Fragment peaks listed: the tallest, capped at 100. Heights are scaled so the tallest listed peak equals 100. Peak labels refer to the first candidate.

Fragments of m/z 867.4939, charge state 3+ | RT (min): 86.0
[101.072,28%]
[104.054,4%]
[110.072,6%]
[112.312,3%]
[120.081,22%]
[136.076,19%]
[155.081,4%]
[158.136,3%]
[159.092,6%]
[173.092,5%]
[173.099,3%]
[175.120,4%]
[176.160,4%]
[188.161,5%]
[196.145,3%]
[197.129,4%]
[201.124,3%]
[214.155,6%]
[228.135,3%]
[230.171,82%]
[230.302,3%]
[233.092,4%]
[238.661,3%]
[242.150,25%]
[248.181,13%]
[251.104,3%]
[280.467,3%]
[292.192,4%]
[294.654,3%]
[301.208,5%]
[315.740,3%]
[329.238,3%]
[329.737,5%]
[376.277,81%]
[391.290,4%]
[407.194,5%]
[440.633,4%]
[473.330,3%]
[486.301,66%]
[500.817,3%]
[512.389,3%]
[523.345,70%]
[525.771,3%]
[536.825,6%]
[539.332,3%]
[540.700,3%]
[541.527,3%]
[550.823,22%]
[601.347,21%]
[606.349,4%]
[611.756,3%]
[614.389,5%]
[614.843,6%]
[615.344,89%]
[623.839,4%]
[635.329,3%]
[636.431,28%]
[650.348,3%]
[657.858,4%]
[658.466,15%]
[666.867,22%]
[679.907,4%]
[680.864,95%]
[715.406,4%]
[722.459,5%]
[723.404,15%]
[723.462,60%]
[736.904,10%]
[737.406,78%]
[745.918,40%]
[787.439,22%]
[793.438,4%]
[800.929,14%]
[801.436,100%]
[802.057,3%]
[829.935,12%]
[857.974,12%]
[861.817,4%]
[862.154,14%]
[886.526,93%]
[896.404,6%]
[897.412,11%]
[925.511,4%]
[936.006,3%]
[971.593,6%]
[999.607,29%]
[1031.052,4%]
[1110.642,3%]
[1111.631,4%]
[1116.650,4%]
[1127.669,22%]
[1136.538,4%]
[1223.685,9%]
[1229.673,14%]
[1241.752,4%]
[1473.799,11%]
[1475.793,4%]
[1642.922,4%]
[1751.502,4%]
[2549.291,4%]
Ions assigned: 376.28 is y1 +K(tmt); 523.35 is y2 +F; 636.43 is y3 +L; 723.46 is y4 +S; 886.53 is y5 +Y; 999.61 is y6 +I; 1127.67 is y7 +Q; 301.21 is b1 +(tmt)-A; 658.47 is b2 +K(tmt); 329.74 is b2^2; 971.59 is b5 +PTD; 486.30 is b5^2; 550.82 is b6^2 +E; 1229.67 is b7 +E; 615.34 is b7^2; 680.86 is b8^2 +M; 1473.80 is b9 +L; 737.41 is b9^2; 801.44 is b10^2 +Q; 857.97 is b11^2 +I; 1110.64 is y7-17; 1031.05 is b14-17^2; 861.82 is precursor-17^3; 201.12 is SL internal; 214.16 is LQ-28 internal; 233.09 is YS-18 internal; 242.15 is LQ internal; 251.10 is YS internal; 101.07 is imm(Q); 104.05 is imm(M); 120.08 is imm(F); 136.08 is imm(Y); 230.17 is tag ion
Putative peptide: (tmt)-AK(tmt)PTDEEMLQIYSLFK(tmt) (prob. 99%)
Modifications: a TMT 6/10/11-plex tag on the N-terminus, a TMT 6/10/11-plex tag on K2 and a TMT 6/10/11-plex tag on K16; Molecular formula: C111[13C]12H197N22[15N]3O33S; Calculated monoisotopic mass: 2599.4540 Da; Protein: Acyl-CoA-binding protein (DBI, A0A669DXE3); Organism: Oreochromis niloticus; Measured neutral mass: 2599.460 Da; Order not shown by the fragments: P3-D5

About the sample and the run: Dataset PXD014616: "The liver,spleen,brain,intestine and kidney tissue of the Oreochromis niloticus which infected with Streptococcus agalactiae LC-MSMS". Species: Oreochromis niloticus niloticus. Conditions of this sample: fraction: 5. Proteolytic enzyme: trypsin. Instrument: Q Exactive; fragmentation: HCD.